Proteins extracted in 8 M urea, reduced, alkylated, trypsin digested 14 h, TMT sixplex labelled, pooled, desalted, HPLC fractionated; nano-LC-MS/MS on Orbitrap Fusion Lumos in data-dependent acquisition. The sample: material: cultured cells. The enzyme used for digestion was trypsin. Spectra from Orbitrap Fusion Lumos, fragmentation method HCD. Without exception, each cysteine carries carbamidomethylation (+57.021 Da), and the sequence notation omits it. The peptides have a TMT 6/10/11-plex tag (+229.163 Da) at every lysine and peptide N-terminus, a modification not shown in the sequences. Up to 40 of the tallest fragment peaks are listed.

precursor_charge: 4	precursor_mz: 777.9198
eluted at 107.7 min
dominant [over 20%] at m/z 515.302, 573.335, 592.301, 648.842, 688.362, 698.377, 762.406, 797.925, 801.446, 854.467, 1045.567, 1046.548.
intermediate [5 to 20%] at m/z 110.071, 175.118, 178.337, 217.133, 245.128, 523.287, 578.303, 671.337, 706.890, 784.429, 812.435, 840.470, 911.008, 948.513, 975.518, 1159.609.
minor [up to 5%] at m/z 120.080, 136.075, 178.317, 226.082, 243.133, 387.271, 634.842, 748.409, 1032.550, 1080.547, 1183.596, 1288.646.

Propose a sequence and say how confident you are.
LGDPAEYAHLVQAIIENPFLN[Deamidated]GEVIR, near certain

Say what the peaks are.
175.12 y1 | 387.27 y3 | 573.34 y5 | 688.36 y6 | 801.45 y7 | 948.51 y8 | 1045.57 y9 | 523.29 y9 2+ | 1159.61 y10 | 1288.65 y11 | 515.30 b3 | 812.44 b6 | 1183.60 b9 | 592.30 b9 2+ | 648.84 b10 2+ | 698.38 b11 2+ | 762.41 b12 2+ | 797.93 b13 2+ | 854.47 b14 2+ | 911.01 b15 2+ | 1032.55 b17 2+ | 671.34 y6-NH3 | 217.13 int(PF-CO) | 243.13 int(IE) | 245.13 int(PF) | 110.07 imm(H) | 120.08 imm(F) | 136.08 imm(Y)

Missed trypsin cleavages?
None.

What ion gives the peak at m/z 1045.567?
Ion: y9. m/z: 1045.567. Corresponds to the last 9 residues (PFLNGEVIR), charge 1+.